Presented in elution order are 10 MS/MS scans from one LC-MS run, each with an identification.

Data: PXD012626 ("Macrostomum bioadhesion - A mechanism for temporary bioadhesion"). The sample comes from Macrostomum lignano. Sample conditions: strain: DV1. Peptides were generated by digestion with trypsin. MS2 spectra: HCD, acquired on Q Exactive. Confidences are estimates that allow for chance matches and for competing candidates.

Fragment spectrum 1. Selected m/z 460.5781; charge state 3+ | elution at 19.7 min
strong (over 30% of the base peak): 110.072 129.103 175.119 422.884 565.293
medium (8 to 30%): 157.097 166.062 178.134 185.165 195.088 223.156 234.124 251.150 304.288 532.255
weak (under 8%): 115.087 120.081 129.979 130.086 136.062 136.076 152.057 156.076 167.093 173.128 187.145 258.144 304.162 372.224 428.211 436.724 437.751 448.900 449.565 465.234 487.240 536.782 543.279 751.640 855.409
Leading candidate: LHGVTPSRPMER
Certainty: 99%
Other candidates: none found
Chemical formula: C58H98N20O17S | Theoretical neutral mass: 1378.7140 Da | Bonds covered: 7 of 11 | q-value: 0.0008 | Neutral mass: 1378.712 Da
Ion assignments: 175.119: y1, 304.162: y2, 532.255: y4, 436.724: y7²⁺, 536.782: y9²⁺, 565.293: y10²⁺, 422.884: y11³⁺, 251.150: b2, 855.409: y7-NH3, 428.211: y7-NH3²⁺, 223.156: a2, 129.103: int. GV-CO, 157.097: int. GV, 167.093: int. HG-CO, 195.088: int. HG, 258.144: int. GVT, 110.072: imm(H)

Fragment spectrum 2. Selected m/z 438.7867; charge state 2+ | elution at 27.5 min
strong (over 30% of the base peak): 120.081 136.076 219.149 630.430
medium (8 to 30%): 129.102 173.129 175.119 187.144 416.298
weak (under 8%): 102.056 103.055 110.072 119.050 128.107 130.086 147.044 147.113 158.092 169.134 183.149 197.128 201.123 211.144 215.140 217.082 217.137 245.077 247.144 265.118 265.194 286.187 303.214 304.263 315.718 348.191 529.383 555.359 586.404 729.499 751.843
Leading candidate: FVTLIKR
Certainty: 99%
Other candidates: none found
Chemical formula: C42H73N11O9 | Theoretical neutral mass: 875.5593 Da | Bonds covered: 6 of 6 | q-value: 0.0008 | Organism: Macrostomum lignano | Neutral mass: 875.559 Da
Ion assignments: 175.119: y1, 303.214: y2, 416.298: y3, 529.383: y4, 265.194: y4²⁺, 630.430: y5, 315.718: y5²⁺, 729.499: y6, 247.144: b2, 348.191: b3, 158.092: y1-NH3, 286.187: y2-NH3, 219.149: a2, 173.129: int. VT-CO, 187.144: int. TL-CO, 197.128: int. TL-H2O, 201.123: int. VT, 215.140: int. TL, 120.081: imm(F)

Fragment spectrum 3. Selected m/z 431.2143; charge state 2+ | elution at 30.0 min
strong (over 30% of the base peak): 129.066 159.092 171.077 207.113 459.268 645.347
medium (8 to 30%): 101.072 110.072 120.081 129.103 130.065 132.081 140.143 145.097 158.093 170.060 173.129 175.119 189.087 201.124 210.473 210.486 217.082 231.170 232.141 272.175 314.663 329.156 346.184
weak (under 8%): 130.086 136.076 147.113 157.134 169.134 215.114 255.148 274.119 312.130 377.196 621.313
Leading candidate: TDWLNGR
Certainty: 99%
Other candidates: none found
Chemical formula: C37H56N12O12 | Theoretical neutral mass: 860.4141 Da | Bonds covered: 5 of 6 | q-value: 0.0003 | Neutral mass: 860.414 Da
Ion assignments: 175.119: y1, 232.141: y2, 346.184: y3, 459.268: y4, 645.347: y5, 217.082: b2, 158.093: y1-NH3, 215.114: y2-NH3, 329.156: y3-NH3, 314.663: y5-NH3²⁺, 189.087: a2, 159.092: imm(W)

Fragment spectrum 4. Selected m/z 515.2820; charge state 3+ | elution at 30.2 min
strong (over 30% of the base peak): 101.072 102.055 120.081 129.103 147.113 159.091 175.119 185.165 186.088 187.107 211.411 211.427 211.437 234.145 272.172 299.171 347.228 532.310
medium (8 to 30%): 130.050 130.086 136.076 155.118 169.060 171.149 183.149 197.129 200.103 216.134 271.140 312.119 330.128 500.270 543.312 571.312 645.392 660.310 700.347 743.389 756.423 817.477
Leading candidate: KLEEAEAQLGQLSK
Certainty: 99%
Other candidates: none found
Chemical formula: C66H114N18O24 | Theoretical neutral mass: 1542.8253 Da | Bonds covered: 8 of 13 | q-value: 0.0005 | Neutral mass: 1542.824 Da
Ion assignments: 147.113: y1, 234.145: y2, 347.228: y3, 532.310: y5, 645.392: y6, 500.270: b4, 571.312: b5, 700.347: b6, 129.103: y1-H2O, 130.086: y1-NH3, 216.134: y2-H2O, 756.423: y7-NH3, 543.312: a5, 299.171: int. QLG, 312.119: int. EEA-H2O, 330.128: int. EEA, 101.072: imm(Q), 102.055: imm(E)

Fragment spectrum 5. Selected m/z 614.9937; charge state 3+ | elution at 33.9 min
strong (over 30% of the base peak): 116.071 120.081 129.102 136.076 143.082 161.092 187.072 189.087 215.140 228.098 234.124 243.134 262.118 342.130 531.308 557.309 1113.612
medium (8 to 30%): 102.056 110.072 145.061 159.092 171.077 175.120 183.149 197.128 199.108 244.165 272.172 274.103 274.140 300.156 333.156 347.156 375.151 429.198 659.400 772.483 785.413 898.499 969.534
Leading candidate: TSGEIELPEDLKMKPR
Certainty: 99%
Other candidates: none found
Chemical formula: C79H135N21O27S | Theoretical neutral mass: 1841.9557 Da | Bonds covered: 8 of 15 | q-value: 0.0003 | Neutral mass: 1841.959 Da
Ion assignments: 175.120: y1, 272.172: y2, 531.308: y4, 659.400: y5, 772.483: y6, 1113.612: y9, 557.309: y9²⁺, 189.087: b2, 375.151: b4, 171.077: b2-H2O, 228.098: b3-H2O, 161.092: a2, 347.156: a4, 274.103: int. SGE, 300.156: int. GEI, 342.130: int. PED, 429.198: int. GEIE, 102.056: imm(E)
Likely co-fragmented peptide: NFAIGQDIQPK (2+), giving 244.165: y2, 262.118: b2, 333.156: b3, 785.413: y7, 898.499: y8, 969.534: y9

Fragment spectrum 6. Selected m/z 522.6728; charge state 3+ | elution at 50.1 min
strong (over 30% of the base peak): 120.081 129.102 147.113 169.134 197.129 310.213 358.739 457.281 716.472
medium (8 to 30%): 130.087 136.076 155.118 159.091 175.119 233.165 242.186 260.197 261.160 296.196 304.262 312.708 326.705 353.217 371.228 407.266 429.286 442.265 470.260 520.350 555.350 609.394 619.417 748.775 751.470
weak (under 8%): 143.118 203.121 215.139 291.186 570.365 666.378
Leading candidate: LKELAPVVPVIFIK
Certainty: 99%
Other candidates: none found
Chemical formula: C78H132N16O17 | Theoretical neutral mass: 1564.9956 Da | Bonds covered: 11 of 13 | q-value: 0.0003 | Neutral mass: 1564.997 Da
Ion assignments: 147.113: y1, 260.197: y2, 407.266: y3, 520.350: y4, 619.417: y5, 310.213: y5²⁺, 716.472: y6, 358.739: y6²⁺, 242.186: b2, 371.228: b3, 555.350: b5, 326.705: b6²⁺, 751.470: b7, 129.102: y1-H2O, 130.087: y1-NH3, 353.217: b3-H2O, 169.134: int. PV-CO, 197.129: int. PV, 233.165: int. IF-CO, 261.160: int. IF, 296.196: int. PVV, 442.265: int. KELA, 457.281: int. PVIF, 570.365: int. PVIFI, 120.081: imm(F)

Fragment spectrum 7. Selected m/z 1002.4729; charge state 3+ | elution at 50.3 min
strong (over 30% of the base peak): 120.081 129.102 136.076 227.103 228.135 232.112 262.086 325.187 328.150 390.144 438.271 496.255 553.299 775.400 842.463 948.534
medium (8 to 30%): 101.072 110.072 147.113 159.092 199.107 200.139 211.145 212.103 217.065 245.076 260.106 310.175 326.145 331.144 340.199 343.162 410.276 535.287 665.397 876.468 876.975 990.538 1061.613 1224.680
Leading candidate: M(ox)NQETDELYNPETSLYLPNKIWYK
Certainty: 90%
Other candidates: none found
Chemical formula: C136H201N31O44S | Theoretical neutral mass: 3004.4164 Da | Bonds covered: 9 of 23 | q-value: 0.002 | Neutral mass: 3004.397 Da
Ion assignments: 147.113: y1, 310.175: y2, 496.255: y3, 948.534: y7, 1061.613: y8, 1224.680: y9, 876.468: y14²⁺, 262.086: b2, 390.144: b3, 129.102: y1-H2O, 326.145: b3-CH4SO, 325.187: int. LPN, 328.150: int. PET, 340.199: int. PNK, 101.072: imm(Q), 136.076: imm(Y), 159.092: imm(W), 876.975: y14²⁺ iso1

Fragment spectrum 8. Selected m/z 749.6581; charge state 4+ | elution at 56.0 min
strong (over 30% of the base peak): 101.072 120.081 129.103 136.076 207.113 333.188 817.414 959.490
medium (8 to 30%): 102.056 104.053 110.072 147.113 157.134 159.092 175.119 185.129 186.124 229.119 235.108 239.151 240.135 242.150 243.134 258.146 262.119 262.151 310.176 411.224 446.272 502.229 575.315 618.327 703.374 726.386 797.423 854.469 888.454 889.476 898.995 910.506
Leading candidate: QKLTLEIKELQGDIDALQAANQELASR
Certainty: 90%
Other candidates: none found
Chemical formula: C128H219N37O45 | Theoretical neutral mass: 2994.5986 Da | Bonds covered: 9 of 26 | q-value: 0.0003 | Neutral mass: 2994.603 Da
Ion assignments: 175.119: y1, 262.151: y2, 333.188: y3, 446.272: y4, 575.315: y5, 703.374: y6, 817.414: y7, 888.454: y8, 959.490: y9, 239.151: b2-H2O, 240.135: b2-NH3, 854.469: b15-NH3²⁺, 101.072: a1, 102.056: imm(E)

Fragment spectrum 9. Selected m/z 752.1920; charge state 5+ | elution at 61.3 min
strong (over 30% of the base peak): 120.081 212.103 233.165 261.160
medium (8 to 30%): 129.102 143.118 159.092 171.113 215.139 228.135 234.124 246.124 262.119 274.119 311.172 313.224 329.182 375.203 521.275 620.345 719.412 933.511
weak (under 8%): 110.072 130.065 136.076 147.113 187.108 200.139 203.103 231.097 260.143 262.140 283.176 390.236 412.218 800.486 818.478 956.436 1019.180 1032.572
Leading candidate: LFIGGLTPNVTEDDLKGHFGQWGELVDVVVMKDK
Certainty: 90%
Other candidates: none found
Chemical formula: C171H266N42O51S | Theoretical neutral mass: 3755.9233 Da | Bonds covered: 11 of 33 | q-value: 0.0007 | Neutral mass: 3755.924 Da
Ion assignments: 147.113: y1, 262.140: y2, 390.236: y3, 521.275: y4, 620.345: y5, 719.412: y6, 818.478: y7, 933.511: y8, 1032.572: y9, 1019.180: y27³⁺, 261.160: b2, 129.102: y1-H2O, 187.108: y3-NH3²⁺, 233.165: a2, 143.118: int. IG-CO, 171.113: int. IG, 203.103: int. TE-CO, 212.103: int. PN, 215.139: int. LT, 228.135: int. IGG, 231.097: int. TE, 260.143: int. MK, 311.172: int. PNV, 329.182: int. GGLT, 375.203: int. FIGG, 412.218: int. TPNV, 110.072: imm(H), 120.081: imm(F), 159.092: imm(W)

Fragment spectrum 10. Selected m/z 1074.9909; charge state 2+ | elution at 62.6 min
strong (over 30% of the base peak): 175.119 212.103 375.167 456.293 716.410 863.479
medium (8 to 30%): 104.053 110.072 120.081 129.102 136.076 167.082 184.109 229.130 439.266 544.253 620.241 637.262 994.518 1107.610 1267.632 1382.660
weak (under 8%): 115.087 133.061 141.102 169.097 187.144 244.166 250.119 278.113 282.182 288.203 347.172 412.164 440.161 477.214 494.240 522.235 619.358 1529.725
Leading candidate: GGMPNYFDC(cam)LMFPYPAIR
Certainty: 99%
Other candidates: none found
Chemical formula: C99H141N23O25S3 | Theoretical neutral mass: 2147.9631 Da | Bonds covered: 11 of 17 | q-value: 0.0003 | Neutral mass: 2147.967 Da
Ion assignments: 175.119: y1, 288.203: y2, 456.293: y4, 619.358: y5, 716.410: y6, 863.479: y7, 994.518: y8, 1107.610: y9, 1267.632: y10, 1382.660: y11, 1529.725: y12, 439.266: y4-NH3, 440.161: b5-NH3, 141.102: int. PA-CO, 169.097: int. PA, 184.109: int. PN-CO, 212.103: int. PN, 250.119: int. NY-CO, 278.113: int. NY, 282.182: int. PAI, 375.167: int. PNY, 522.235: int. PNYF, 637.262: int. PNYFD, 104.053: imm(M), 120.081: imm(F), 136.076: imm(Y)